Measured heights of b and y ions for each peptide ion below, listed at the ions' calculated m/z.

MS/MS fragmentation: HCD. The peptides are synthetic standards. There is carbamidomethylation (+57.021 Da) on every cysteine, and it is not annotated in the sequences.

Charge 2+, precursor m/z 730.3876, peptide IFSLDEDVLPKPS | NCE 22
106.050 0.1 y1
203.103 38.1 y2
261.160 49.9 b2
331.198 9.1 y3
348.192 16.5 b3
428.250 100.0 y4
461.276 3.1 b4
500.253 0.2 y9^2
541.334 32.1 y5
556.795 0.7 y10^2
576.303 5.6 b5
600.311 4.0 y11^2
629.340 0.4 b11^2
640.403 4.7 y6
673.846 6.9 y12^2
677.866 1.3 b12^2
705.345 2.1 b6
755.430 5.3 y7
820.372 3.8 b7
884.472 5.8 y8
919.441 12.1 b8
999.499 14.4 y9
1032.525 17.3 b9
1112.583 6.5 y10
1129.578 1.2 b10
1199.615 34.7 y11
1257.672 2.7 b11
1346.684 3.4 y12

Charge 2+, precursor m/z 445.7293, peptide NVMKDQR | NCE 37
175.119 38.1 y1
214.119 16.2 b2
303.178 100.0 y2
418.204 16.1 y3
546.299 19.2 y4
677.340 58.9 y5

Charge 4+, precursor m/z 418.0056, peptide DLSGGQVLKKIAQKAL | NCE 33
132.102 100.0 y1
203.139 2.8 y2
229.118 6.1 b2
265.668 2.7 y5^2
331.234 34.5 y3
338.234 5.1 y9^3
380.564 5.1 b11^3
386.258 24.0 y7^2
449.753 5.2 b9^2
450.305 5.6 y8^2
459.293 25.0 y4
480.968 10.8 y14^3
506.848 13.0 y9^2
513.307 21.2 b15^3
513.801 7.4 b10^2
530.330 44.1 y5
570.343 12.7 b11^2
643.414 22.1 y6
771.509 17.5 y7
898.499 4.4 b9